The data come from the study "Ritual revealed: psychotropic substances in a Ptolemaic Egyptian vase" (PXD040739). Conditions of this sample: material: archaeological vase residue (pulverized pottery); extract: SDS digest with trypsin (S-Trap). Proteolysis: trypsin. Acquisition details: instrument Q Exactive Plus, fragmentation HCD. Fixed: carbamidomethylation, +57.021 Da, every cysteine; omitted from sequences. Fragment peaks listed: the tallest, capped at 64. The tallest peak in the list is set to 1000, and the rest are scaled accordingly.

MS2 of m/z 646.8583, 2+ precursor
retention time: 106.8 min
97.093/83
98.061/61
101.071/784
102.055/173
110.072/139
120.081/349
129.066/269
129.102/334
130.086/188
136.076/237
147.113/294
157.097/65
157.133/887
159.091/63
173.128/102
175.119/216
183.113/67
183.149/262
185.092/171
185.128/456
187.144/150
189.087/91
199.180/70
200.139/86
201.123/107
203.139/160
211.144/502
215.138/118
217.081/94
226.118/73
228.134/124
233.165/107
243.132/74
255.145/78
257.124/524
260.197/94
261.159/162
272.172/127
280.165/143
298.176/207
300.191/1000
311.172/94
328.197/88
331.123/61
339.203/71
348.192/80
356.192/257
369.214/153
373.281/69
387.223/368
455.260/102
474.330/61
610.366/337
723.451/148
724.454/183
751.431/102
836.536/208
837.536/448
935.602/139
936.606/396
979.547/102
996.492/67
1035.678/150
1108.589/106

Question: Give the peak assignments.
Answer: 147.113 y1+; 260.197 y2+; 373.281 y3+; 474.330 y4+; 751.431 y6+; 1108.589 y9+; 185.128 b2+; 129.102 y1-H2O+; 130.086 y1-NH3+; 157.133 a2+; 102.055 immonium E; 136.076 immonium Y

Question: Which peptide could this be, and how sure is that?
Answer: ALDELNYTLIK
Estimated confidence: 98%
Runners-up: none

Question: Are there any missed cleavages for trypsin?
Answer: No missed cleavages.

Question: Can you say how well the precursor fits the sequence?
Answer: m/z (calc) = 646.8585; error = -0.2 ppm.

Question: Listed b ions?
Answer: b2.